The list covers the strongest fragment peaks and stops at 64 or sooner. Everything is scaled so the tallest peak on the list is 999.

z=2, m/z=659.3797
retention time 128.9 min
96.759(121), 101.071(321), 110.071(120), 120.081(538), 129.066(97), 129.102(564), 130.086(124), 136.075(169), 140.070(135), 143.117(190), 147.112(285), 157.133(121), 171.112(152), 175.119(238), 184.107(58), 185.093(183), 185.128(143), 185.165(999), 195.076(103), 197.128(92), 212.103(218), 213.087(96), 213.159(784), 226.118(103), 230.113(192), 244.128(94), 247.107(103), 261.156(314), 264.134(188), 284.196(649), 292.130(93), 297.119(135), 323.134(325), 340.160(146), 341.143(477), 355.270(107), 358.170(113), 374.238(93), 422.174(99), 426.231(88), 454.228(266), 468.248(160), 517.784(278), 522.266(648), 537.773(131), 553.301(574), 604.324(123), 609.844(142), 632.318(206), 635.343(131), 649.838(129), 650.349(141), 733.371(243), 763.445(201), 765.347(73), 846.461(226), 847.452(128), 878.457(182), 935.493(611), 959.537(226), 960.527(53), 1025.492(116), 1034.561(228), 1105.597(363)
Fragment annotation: 136.075: immonium Y; 143.117: internal AV-CO; 157.133: internal IA-CO; 171.112: internal AV; 175.119: y1; 185.093: internal PS; 185.128: internal IA; 185.165: a2; 213.159: b2; 244.128: internal DK; 284.196: b3; 468.248: y8(2+); 517.784: y9(2+); 522.266: y4; 553.301: y10(2+); 609.844: y11(2+); 635.343: y5; 763.445: y6; 935.493: y8; 1034.561: y9; 1105.597: y10
Suggested sequence: VIAVGDKIPSYR (99%)
Calculated mass: 1316.7452 Da
Precursor mass error: -0.3 ppm
Bond coverage: 8 of 11
Protein: Peroxiredoxin-5 (TRIADDRAFT_49711, B3RLY4)
Position in protein: 2-13
Stretches of unproven order: G5-D6, P9-Y11
Further peaks fit a co-eluting peptide: QTQLIETELNK (2+, m/z 658.86): 147.112: y1; 230.113: b2; 261.156: y2; 358.170: b3; 374.238: y3; 604.324: y5; 733.371: y6; 959.537: y8

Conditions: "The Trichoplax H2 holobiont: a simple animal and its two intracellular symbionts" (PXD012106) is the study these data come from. Material from Trichoplax sp. H2 was analysed. Recorded for this sample: material: whole animals. For digestion, trypsin was used. MS/MS on Q Exactive, fragmentation by HCD.